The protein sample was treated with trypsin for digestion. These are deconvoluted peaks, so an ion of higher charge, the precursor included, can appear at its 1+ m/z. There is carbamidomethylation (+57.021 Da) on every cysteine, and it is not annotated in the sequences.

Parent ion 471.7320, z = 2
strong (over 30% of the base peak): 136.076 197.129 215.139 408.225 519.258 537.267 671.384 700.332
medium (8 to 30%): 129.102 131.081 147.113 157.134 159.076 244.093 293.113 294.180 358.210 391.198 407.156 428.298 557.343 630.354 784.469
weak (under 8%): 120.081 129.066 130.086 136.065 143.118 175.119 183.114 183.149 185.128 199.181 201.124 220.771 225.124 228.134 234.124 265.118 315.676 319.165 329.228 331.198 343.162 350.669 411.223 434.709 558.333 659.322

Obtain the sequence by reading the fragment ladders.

Neutral mass 941.449 Da (precursor m/z 471.7320, 2+).

From a start of water plus a proton (19.018), the y ions read from the C-terminal end:
y1 147.113: +128.095 = K
y2 294.180: +147.067 = F
y3 408.225: +114.045 = N
y4 537.267: +129.042 = E
y5 700.332: +163.065 = Y
The whole peptide (MH+) lies 242.12 above the last y ion, matching tentatively E + L/I, or K + N, order unknown

What the steps support is [242.12]YENFK; they leave the rest open.

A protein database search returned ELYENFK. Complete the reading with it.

Gap 242.12 -> EL (242.127)
The whole peptide comes to 941.449 Da, against 941.449 measured.

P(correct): 95%
Marked peaks:
* 700.332 = y5
* 136.076 = Imm-Y
* 537.267 = y4
* 215.139 = a2
* 408.225 = y3
* 519.258 = y4-H2O
* 294.180 = y2
* 147.113 = y1
* 129.102 = y1-H2O
* 244.093 = EN internal
* 407.156 = YEN internal
* 293.113 = YE internal
* 391.198 = y3-NH3
* 350.669 = y5²⁺
* 265.118 = YE-CO internal
* 130.086 = y1-NH3
* 120.081 = Imm-F
* 225.124 = b2-H2O